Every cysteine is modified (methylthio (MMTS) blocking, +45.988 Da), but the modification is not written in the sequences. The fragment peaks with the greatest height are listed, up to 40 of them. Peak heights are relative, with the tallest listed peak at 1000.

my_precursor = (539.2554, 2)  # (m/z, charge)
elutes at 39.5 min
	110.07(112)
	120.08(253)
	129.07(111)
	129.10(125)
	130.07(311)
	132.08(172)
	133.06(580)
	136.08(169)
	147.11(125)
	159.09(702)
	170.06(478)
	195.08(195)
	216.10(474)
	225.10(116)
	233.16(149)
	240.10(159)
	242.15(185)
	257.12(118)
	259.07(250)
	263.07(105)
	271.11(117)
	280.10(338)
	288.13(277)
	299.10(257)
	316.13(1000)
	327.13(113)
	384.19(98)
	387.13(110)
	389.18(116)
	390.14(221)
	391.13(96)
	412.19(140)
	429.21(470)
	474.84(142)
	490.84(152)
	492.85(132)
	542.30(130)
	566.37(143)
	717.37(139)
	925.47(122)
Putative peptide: WELLQQM(ox)N
Certainty: 0.99
Modified residues: oxidation on M7
Molecular formula: C47H72N12O15S
Calculated mass: 1076.4961 Da
Mass error: +0.2 ppm
Intensity explained: 46%
Bond coverage: 5 of 7
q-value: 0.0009
Source protein: Keratin, type II cytoskeletal 2 epidermal (KRT2, P35908)
Protein positions: 210-217
Species: Homo sapiens
Specificity: one end was not made by the enzyme
Peak assignments: y1 at 133.06; imm(W) at 159.09; internal LQ at 242.15; internal QQ at 257.12; y2-NH3 at 263.07; y2 at 280.10; a2 at 288.13; b2 at 316.13; y3-H2O at 390.14; y3-NH3 at 391.13; b3 at 429.21; b4 at 542.30

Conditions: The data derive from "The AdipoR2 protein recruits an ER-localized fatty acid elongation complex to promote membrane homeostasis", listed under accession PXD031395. The study covers Caenorhabditis elegans and Homo sapiens. Proteolysis: trypsin. The method of fragmentation was HCD.